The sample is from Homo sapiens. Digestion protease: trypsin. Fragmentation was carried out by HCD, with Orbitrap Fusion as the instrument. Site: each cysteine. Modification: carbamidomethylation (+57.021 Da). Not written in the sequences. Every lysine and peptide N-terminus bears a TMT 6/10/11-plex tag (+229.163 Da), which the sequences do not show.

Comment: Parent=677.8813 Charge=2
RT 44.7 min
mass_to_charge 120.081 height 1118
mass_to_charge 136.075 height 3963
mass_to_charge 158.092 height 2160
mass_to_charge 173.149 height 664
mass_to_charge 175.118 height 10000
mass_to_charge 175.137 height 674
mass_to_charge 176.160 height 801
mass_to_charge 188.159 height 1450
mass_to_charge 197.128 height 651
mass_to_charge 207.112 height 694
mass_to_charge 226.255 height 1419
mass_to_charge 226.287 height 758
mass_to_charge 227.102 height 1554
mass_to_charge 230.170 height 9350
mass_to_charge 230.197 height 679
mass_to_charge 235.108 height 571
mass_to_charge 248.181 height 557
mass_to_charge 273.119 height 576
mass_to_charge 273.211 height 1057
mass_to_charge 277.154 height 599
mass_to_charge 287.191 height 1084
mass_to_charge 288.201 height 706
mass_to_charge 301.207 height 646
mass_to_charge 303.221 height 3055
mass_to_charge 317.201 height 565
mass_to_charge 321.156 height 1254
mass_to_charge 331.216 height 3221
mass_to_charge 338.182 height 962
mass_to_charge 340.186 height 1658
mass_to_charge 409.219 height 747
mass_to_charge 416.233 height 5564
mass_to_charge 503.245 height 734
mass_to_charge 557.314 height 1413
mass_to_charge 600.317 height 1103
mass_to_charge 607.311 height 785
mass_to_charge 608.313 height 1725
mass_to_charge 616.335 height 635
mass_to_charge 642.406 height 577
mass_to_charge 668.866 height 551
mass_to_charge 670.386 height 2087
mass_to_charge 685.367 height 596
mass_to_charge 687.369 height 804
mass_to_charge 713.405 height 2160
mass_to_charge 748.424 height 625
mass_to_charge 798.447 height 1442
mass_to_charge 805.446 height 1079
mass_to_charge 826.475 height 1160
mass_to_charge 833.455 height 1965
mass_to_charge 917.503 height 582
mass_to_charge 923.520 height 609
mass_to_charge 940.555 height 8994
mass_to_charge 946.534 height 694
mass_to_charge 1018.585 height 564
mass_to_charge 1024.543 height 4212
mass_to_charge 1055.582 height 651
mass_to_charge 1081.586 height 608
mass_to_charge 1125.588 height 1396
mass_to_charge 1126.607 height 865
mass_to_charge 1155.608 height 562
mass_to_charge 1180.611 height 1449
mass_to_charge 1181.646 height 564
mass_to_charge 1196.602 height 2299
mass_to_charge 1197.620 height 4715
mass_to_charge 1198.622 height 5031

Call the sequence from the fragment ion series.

The precursor, m/z 677.8813 with charge state 2+, has neutral mass 1353.748 Da.

Stepping through the y ions from the C-terminus, beginning from water plus a proton (19.018):
y1 175.118: +156.100 = R
y2 338.182: +163.064 = Y
y3 409.219: +71.037 = A
y5 685.367: +276.148 = a gap that fits L/I + Y (order open)
y6 798.447: +113.080 = L/I
y8 1024.543: +226.096 = a gap that fits E + P (order open)
Whole peptide (MH+) minus the last y ion: 330.21 = T with the terminal +229.16

b ions read from the N-terminal end; the starting point is a proton (1.007):
b1 331.216: +330.209 = T with the terminal +229.16
b3 557.314: +226.098 = a gap that fits E + P (order open)
b4 670.386: +113.072 = L/I
b5 833.455: +163.069 = Y
b6 946.534: +113.079 = L/I
From the last b ion to the whole peptide (MH+ - H2O): 390.21 = an unresolved gap

What the steps support is T(226.098 Da)LYLAYR; they leave the rest open. Any L could be I.

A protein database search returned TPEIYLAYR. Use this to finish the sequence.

226.098 = PE (calculated 226.095)
Whole peptide: calculated 1353.750 Da, measured 1353.748.

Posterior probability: 99%
Annotation:
175.118 y1
230.170 whole tag
1024.543 y8
136.075 Imm-Y
331.216 b1
303.221 a1
158.092 y1-NH3
670.386 b4
833.455 b5
340.186 internal-PEI
798.447 y6
557.314 b3
321.156 y2-NH3
338.182 y2
687.369 internal-PEIYLA
409.219 y3
503.245 internal-PEIY
946.534 b6
616.335 internal-PEIYL
685.367 y5
668.866 precursor-H2O++